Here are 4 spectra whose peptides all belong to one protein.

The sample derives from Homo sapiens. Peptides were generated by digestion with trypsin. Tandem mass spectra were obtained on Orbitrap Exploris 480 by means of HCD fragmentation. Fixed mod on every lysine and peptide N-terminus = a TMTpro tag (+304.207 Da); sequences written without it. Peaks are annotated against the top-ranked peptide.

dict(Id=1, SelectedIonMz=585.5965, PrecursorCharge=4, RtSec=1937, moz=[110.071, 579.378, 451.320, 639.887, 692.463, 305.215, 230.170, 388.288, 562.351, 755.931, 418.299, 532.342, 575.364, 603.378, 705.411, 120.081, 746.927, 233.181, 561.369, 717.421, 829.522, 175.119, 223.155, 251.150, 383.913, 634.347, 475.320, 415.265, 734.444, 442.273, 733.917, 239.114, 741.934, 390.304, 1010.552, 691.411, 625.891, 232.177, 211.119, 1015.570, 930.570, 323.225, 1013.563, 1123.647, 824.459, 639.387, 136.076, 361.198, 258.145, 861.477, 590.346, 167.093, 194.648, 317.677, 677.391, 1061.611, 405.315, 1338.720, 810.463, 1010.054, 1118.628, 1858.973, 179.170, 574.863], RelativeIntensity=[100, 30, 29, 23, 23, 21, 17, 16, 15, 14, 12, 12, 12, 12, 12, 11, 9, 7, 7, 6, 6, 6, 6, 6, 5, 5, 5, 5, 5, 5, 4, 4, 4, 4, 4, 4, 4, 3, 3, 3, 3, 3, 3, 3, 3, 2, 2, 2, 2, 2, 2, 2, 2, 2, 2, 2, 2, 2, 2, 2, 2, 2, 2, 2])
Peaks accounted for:
110.07 imm. H
579.38 y2
451.32 y1
639.89 b7²⁺
692.46 y3
305.22 whole tag
562.35 y2-NH3
755.93 b9²⁺
418.30 b1
532.34 b3
575.36 b6²⁺
603.38 b4
705.41 b8²⁺
746.93 b9-H2O²⁺
561.37 y2-H2O
717.42 b5
829.52 y4
223.16 internal-HL-CO
251.15 internal-HL
475.32 b2
415.27 y4²⁺
239.11 internal-TH
390.30 a1
211.12 internal-TH-CO
930.57 y5
824.46 b10²⁺
1061.61 y6
Best match: LGGANKEMTHLQK
Chance of being right: 0.99
Alternatives: none close

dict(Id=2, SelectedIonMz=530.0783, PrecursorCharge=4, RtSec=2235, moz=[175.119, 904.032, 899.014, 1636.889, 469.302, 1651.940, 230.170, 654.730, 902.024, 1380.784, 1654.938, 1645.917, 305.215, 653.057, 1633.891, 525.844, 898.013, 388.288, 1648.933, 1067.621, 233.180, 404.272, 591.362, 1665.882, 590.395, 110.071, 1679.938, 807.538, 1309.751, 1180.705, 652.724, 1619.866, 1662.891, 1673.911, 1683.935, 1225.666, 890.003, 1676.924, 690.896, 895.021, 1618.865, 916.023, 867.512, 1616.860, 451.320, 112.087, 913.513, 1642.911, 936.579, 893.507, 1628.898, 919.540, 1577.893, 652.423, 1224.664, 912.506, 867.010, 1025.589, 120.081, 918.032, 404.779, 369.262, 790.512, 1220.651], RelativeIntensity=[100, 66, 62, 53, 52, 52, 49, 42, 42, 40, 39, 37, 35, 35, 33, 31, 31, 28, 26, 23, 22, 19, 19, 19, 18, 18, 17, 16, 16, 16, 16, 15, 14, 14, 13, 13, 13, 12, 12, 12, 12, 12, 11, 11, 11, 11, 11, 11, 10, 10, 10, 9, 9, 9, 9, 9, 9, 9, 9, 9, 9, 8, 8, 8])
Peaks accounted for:
175.12 y1
469.30 b3²⁺
1380.78 y9
305.22 whole tag
525.84 b4²⁺
1067.62 y6
404.27 y4²⁺
591.36 b5²⁺
590.40 y2-NH3
807.54 y4
1309.75 y8
1180.71 y7
690.90 y9²⁺
112.09 imm. R-NH3
936.58 y5
404.78 b2²⁺
369.26 b1²⁺
790.51 y4-NH3
Best match: KAEIMESIKR
Chance of being right: 0.99
Alternatives: none close

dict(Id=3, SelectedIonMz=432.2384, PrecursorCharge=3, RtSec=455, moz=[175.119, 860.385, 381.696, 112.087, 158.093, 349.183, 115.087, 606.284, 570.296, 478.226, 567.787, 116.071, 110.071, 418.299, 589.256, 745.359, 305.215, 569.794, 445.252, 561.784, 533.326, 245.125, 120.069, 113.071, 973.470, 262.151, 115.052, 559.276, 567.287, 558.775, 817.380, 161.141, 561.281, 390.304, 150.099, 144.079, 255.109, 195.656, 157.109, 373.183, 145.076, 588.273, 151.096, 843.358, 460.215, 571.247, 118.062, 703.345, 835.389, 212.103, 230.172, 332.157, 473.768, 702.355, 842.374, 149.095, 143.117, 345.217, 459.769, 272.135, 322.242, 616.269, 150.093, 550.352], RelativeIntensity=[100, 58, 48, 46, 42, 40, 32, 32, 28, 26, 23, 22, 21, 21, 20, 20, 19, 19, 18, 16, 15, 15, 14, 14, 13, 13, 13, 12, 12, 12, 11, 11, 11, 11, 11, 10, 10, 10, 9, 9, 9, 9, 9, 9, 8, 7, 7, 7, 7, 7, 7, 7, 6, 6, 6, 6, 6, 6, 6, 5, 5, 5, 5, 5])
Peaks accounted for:
175.12 y1
860.39 y7-NH3
381.70 y6²⁺
112.09 imm. R-NH3
158.09 y1-NH3
349.18 y3
606.28 y5
478.23 y4
418.30 b1
589.26 y5-NH3
745.36 y6-NH3
305.22 whole tag
533.33 b2
245.13 y2-NH3
262.15 y2
390.30 a1
157.11 y1-H2O
373.18 y6-NH3²⁺
588.27 y5-H2O
460.22 y4-H2O
332.16 y3-NH3
473.77 b5²⁺
345.22 b3²⁺
272.14 internal-DR
Best match: IDRQESSR
Chance of being right: 0.99
Alternatives: none close

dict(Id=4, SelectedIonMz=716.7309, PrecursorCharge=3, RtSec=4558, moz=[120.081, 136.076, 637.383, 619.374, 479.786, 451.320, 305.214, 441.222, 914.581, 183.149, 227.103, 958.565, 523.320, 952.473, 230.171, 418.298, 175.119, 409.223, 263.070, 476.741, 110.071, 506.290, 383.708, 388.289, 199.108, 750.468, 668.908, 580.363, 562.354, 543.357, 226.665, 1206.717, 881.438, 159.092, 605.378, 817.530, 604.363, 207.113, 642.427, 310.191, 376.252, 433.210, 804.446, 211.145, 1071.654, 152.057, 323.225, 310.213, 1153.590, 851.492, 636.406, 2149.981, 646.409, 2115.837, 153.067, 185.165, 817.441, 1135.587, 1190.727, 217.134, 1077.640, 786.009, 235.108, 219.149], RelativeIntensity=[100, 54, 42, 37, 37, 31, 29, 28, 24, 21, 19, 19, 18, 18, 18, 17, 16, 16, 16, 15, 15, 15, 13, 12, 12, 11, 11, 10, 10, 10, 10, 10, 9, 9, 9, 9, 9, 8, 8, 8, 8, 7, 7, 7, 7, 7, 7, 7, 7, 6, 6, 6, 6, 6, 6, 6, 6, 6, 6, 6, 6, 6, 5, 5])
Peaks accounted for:
120.08 imm. F
637.38 y3
619.37 b3
451.32 y1
305.21 whole tag
952.47 b6
506.29 b2
750.47 y4
580.36 y2
562.35 y2-H2O
881.44 b5
310.19 y3-H2O²⁺
817.44 b5-CH4SO
Best match: SNLM[Oxidation]DAISFVLGEK
Chance of being right: 0.99
Alternatives: none close

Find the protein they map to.
Structural maintenance of chromosomes protein 1A (SMC1A, Q14683).

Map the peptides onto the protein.
SNLMDAISFVLGEK (39-52), IDRQESSR (489-496), KAEIMESIKR (500-509), LGGANKEMTHLQK (898-910).

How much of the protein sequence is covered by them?
Coverage 4% (45/1233 residues).